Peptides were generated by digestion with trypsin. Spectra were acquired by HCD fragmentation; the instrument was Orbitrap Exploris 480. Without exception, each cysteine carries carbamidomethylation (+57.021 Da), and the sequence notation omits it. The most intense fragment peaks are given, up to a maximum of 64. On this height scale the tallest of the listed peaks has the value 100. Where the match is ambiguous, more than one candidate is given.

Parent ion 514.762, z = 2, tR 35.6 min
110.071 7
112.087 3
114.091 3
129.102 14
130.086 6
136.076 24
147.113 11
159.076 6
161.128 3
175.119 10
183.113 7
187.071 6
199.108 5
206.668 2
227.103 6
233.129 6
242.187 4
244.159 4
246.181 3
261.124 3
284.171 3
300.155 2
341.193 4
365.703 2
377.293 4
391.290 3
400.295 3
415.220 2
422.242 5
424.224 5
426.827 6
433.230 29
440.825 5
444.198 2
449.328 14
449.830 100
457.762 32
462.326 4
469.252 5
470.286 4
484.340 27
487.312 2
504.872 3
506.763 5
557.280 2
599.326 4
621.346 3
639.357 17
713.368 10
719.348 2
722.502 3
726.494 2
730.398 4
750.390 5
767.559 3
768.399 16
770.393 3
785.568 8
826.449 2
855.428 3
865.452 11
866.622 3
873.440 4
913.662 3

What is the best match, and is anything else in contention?
YPEGIQGHK [99%]

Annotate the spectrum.
y1 = 147.113, y2 = 284.171, y3 = 341.193, y4 = 469.252, y6 = 639.357, y7 = 768.399, y8 = 865.452, y8++ = 433.230, b2 = 261.124, y1-H2O = 129.102, y1-NH3 = 130.086, y7-H2O = 750.390, y8-H2O++ = 424.224, a2 = 233.129, int EGI = 300.155, imm H = 110.071, imm Y = 136.076